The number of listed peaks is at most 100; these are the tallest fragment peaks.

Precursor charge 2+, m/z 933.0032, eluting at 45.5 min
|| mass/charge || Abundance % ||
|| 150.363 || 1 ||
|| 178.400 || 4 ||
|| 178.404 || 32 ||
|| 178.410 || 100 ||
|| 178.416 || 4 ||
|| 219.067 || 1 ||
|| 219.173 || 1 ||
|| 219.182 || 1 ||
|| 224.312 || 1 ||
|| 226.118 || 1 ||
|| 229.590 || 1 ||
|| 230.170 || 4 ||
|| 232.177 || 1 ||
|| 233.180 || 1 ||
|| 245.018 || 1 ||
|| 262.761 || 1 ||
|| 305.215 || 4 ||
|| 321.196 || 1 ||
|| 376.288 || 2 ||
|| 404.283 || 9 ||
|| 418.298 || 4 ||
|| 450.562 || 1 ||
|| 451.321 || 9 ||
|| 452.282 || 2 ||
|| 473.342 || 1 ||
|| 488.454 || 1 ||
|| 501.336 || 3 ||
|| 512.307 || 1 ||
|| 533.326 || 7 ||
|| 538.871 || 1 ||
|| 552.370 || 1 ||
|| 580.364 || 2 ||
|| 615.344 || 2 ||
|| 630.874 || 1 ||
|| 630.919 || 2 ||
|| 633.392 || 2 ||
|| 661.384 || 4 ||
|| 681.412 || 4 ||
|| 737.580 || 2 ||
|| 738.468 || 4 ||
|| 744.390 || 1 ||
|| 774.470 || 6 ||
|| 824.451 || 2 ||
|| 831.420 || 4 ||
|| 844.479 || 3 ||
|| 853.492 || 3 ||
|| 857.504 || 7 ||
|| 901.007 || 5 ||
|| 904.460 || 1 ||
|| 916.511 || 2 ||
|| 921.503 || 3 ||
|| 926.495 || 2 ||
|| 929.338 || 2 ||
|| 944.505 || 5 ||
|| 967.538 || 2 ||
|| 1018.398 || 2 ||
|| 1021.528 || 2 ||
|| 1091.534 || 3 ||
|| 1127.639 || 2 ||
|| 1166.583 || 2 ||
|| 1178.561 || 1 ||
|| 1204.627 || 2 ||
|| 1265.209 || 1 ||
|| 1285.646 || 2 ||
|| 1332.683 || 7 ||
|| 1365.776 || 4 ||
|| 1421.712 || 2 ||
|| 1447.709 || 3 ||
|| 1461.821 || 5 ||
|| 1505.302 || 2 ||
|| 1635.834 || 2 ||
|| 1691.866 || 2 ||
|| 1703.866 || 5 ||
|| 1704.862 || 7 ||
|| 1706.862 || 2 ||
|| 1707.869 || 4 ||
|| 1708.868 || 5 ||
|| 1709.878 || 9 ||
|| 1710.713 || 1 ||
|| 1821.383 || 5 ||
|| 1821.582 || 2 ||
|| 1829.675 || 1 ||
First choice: [+304.2071]-LDGALC[+57.0215]SYTEK[+304.2071]
Confidence: 99%
Not ruled out: none
Mods: a TMTpro tag on the N-terminus, carbamidomethylation on C6 and a TMTpro tag on K11
Chemical formula: C69[13C]14H135N15[15N]4O26S
Calculated mass: 1863.9897 Da
Precursor error: +1.1 ppm
Bond coverage: 8 of 10
Precursor neutral mass: 1863.992 Da
Stretches of unproven order: G3-A4, C6-S7
Peak annotations: 451.321 y1; 580.364 y2; 681.412 y3; 844.479 y4; 1091.534 y6; 1204.627 y7; 1332.683 y9; 1447.709 y10; 418.298 b1; 533.326 b2; 661.384 b4; 774.470 b5; 1021.528 b7; 1285.646 b9; 1166.583 b8-H2O; 633.392 a4; 305.215 cleaved tag

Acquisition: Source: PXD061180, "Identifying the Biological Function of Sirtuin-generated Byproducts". Biological source: Homo sapiens. Conditions of this sample: strain: HCT116; material: cell lysate; extract: soluble fraction after 48-58 °C heat gradient; multiplexed treatments: water control, O-acetyl-ADP-ribose, ADP-ribose, nicotinamide, NAD, AMP (1 mM each). Protease for the digest: trypsin. Tandem mass spectra were obtained on Orbitrap Fusion Lumos by means of HCD fragmentation.